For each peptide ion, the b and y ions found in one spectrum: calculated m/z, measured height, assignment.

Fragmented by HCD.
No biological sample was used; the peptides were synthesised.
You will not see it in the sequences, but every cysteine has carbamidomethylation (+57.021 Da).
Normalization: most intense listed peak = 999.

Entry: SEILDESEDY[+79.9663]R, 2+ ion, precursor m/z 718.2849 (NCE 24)
175.1190	50	y_1
217.0819	519	b_2
330.1660	719	b_3
418.1486	70	y_2
443.2500	200	b_4
553.7055	80	y_8++
558.2770	90	b_5
610.2476	519	y_9++
662.2181	80	y_4
687.3196	60	b_6
749.2502	420	y_5
878.2928	290	y_6
993.3197	999	y_7
1106.4038	859	y_8
1219.4878	230	y_9

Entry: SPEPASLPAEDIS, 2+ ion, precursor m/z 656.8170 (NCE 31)
106.0499	80	y_1
185.0921	70	b_2
219.1339	170	y_2
314.1347	170	b_3
482.2245	140	b_5
569.2566	170	b_6
631.2933	150	y_6
682.3406	999	b_7
744.3774	40	y_7
779.3934	40	b_8
850.4305	180	b_9
979.4731	110	b_10
1094.5000	799	b_11

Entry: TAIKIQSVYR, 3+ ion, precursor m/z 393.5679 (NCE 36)
173.0921	180	b_2
175.1190	310	y_1
338.1823	170	y_2
437.2507	100	y_3
447.2638	110	y_7++
524.2827	370	y_4
652.3413	649	y_5
765.4254	999	y_6
893.5203	260	y_7

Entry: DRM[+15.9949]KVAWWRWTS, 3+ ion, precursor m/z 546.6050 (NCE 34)
106.0499	333	y_1
207.0975	121	y_2
272.1353	76	b_2
274.1365	121	b_4++
323.6707	394	b_5++
359.1892	182	b_6++
393.1768	15	y_3
419.1707	76	b_3
452.2289	121	b_7++
461.2219	121	y_6++
545.2686	15	b_8++
547.2657	726	b_4
549.2780	379	y_4
610.3222	30	y_9++
623.3191	151	b_9++
646.3341	121	b_5
716.3588	61	b_10++
717.3712	166	b_6
735.3573	999	y_5
766.8826	45	b_11++
903.4506	30	b_7
921.4366	545	y_6
992.4737	454	y_7
1091.5421	45	y_8

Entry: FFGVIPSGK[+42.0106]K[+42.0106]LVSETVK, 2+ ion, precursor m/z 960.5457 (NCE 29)
147.1128	20	y_1
246.1812	10	y_2
295.1441	150	b_2
347.2289	20	y_3
352.1656	320	b_3
451.2340	320	b_4
563.3035	70	y_5
564.3181	80	b_5
662.3719	50	y_6
678.8903	430	y_12++
679.3976	120	b_12++
735.4323	110	y_13++
775.4560	60	y_7
945.5615	50	y_8
1115.6670	20	y_9
1172.6885	50	y_10
1259.7206	50	y_11
1356.7733	999	y_12
1357.7878	280	b_12
1469.8574	100	y_13
1625.9473	10	y_15